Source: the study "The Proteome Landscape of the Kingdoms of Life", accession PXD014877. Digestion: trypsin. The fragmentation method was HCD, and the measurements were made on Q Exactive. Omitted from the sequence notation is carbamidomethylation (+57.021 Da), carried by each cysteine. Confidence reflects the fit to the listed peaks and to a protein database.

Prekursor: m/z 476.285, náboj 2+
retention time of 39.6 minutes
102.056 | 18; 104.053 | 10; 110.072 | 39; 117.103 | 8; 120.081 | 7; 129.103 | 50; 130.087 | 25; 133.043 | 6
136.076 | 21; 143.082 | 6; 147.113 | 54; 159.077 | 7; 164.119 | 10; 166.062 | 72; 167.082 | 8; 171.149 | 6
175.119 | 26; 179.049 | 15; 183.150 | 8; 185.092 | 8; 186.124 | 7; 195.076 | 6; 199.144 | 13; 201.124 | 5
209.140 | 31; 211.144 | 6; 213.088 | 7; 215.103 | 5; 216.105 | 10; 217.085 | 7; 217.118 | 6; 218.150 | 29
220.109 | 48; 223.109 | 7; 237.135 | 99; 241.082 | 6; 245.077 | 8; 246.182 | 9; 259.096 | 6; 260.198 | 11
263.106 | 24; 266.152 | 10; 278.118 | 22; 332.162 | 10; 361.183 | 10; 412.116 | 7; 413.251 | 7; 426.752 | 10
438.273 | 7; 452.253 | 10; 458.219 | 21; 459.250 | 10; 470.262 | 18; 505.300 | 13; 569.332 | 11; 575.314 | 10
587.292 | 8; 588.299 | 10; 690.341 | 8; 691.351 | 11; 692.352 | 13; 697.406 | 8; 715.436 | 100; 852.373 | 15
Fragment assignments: {"y1": 147.113, "y2": 246.182, "y5": 505.300, "y7": 715.436, "y8(2+)": 426.752, "b2": 237.135, "y1-18": 129.103, "y1-17": 130.087, "y4-17(2+)": 201.124, "a2": 209.140, "int(PISTA)": 470.262, "int(PISTAV)": 569.332, "imm(H)": 110.072}
Likeliest peptide: VHPISTAVK
ID confidence: firm
Could also be: none close
PTMs: none; Theoretical neutral mass: 950.5549 Da; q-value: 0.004; Protein: L-lactate dehydrogenase A chain (LDHA, P00340); Neutral mass: 950.555 Da; Residues whose order the peaks leave open: P3-I4, S5-A7